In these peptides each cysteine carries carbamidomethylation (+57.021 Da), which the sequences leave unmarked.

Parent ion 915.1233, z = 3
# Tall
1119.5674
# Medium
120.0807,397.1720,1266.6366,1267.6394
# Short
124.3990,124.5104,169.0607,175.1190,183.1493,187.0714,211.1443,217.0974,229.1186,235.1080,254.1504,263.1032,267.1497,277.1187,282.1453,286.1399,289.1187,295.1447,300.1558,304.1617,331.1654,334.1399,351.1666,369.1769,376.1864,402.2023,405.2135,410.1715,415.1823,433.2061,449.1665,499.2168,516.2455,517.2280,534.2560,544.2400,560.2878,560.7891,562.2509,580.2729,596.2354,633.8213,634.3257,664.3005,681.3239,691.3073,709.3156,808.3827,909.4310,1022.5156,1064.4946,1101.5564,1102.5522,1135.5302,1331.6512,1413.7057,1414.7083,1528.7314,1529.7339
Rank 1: VEDLLNEAVLANMPVAAEEMSLDAAK
Match confidence: 0.60
Alternatives: none
Observed mass: 2742.348 Da
Peaks accounted for: 229.1186 -> b2+; 909.4310 -> prec-NH3+++; 1064.4946 -> y10+; 1135.5302 -> y11+; 1331.6512 -> y13+
Apparently also in the isolation window: EGIDFFPLTVEFEER/2 at m/z 914.45, with 175.1190 -> y1+; 187.0714 -> b2+; 300.1558 -> b3+; 304.1617 -> y2+; 415.1823 -> b4+; 433.2061 -> y3+; 562.2509 -> b5+; 580.2729 -> y4+; 709.3156 -> b6+; 808.3827 -> y6+; 1022.5156 -> y8+; 1119.5674 -> b10+; 1266.6366 -> y10+; 1413.7057 -> y11+; 1528.7314 -> y12+

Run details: Digestion was done with trypsin. Acquisition details: instrument Orbitrap Exploris 480, fragmentation HCD.